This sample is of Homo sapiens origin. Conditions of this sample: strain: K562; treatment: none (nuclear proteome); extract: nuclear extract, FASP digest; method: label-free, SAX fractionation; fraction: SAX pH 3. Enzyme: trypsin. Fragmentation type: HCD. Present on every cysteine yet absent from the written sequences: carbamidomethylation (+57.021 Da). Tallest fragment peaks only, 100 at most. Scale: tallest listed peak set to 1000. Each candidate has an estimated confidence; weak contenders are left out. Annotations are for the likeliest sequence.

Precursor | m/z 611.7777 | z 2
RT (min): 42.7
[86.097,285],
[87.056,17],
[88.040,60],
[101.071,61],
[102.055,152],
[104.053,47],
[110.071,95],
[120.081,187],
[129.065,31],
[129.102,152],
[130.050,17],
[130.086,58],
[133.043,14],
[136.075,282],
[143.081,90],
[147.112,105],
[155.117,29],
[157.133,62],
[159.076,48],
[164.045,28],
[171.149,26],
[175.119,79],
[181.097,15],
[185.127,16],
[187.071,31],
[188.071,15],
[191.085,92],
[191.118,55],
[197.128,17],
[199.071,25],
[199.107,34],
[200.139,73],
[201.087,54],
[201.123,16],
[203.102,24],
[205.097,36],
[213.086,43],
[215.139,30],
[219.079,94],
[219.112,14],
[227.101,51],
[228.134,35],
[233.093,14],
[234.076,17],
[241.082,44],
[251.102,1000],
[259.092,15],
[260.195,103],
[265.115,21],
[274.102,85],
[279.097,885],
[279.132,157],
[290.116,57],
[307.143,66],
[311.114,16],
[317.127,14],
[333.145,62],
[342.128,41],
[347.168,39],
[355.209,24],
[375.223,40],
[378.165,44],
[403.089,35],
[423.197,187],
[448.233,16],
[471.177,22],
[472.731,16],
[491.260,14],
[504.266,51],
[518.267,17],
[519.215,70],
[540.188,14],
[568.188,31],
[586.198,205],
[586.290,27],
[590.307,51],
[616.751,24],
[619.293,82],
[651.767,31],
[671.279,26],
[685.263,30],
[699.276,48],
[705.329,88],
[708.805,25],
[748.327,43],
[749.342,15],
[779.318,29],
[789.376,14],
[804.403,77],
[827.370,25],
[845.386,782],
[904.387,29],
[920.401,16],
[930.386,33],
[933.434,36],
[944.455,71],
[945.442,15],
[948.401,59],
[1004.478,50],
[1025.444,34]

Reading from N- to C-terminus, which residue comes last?
K (lysine).

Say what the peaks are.
86.097: imm L/I; 88.040: a1; 102.055: imm E; 129.102: y1-H2O; 130.086: y1-NH3; 136.075: imm Y; 147.112: y1; 197.128: int(VP); 199.107: int(PE-CO); 227.101: int(PE); 251.102: a2; 260.195: y2; 279.097: b2; 342.128: int(PED); 375.223: y3; 378.165: b3; 423.197: y7++; 472.731: y8++; 504.266: y4; 586.198: int(PEDED); 619.293: y5; 748.327: y6; 827.370: y7-H2O; 845.386: y7; 944.455: y8

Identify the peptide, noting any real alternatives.
1) N(deam)YVPEDEDLK [confident, 99%]